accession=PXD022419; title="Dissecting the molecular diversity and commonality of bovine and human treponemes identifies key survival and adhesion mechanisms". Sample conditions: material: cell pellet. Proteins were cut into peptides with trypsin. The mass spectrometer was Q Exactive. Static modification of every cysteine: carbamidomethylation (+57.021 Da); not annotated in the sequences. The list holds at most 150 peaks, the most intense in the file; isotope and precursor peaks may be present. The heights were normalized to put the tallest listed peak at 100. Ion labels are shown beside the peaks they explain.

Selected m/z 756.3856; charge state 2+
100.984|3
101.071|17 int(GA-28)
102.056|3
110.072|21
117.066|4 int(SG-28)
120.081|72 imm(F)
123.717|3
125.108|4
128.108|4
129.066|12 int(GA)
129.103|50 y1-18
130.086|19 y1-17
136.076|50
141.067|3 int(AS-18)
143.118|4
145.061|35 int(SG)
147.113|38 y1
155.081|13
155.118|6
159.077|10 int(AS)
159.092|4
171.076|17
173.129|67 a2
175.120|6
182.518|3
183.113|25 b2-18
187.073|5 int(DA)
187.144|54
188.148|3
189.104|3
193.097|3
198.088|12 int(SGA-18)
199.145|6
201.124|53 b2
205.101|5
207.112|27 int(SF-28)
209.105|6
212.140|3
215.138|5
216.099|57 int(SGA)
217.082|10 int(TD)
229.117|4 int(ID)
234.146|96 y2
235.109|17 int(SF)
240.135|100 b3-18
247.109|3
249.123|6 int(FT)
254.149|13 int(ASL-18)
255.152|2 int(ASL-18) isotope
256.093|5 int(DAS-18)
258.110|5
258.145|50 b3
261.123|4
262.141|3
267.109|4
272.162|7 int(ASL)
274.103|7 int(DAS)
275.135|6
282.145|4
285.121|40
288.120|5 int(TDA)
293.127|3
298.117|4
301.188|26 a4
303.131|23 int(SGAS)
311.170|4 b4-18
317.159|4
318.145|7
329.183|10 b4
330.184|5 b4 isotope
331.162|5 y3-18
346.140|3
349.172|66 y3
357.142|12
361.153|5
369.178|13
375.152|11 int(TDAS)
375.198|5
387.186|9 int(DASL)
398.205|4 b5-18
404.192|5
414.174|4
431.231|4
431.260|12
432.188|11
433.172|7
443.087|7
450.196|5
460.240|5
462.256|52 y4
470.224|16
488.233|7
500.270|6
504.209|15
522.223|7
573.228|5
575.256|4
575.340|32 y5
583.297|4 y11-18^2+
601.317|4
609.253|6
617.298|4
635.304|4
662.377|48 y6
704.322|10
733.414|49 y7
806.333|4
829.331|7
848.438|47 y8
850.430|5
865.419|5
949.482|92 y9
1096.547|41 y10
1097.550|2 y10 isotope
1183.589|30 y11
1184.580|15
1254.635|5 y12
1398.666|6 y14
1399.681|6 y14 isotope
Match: ISGASFTDASLIDSK
Estimated confidence: almost certain, 99%
Modified residues: none; Monoisotopic mass: 1510.7515 Da; Precursor mass error: +3.4 ppm; Intensity explained: 72%; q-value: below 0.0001; Precursor neutral mass: 1510.757 Da; Residues the ladder does not order: none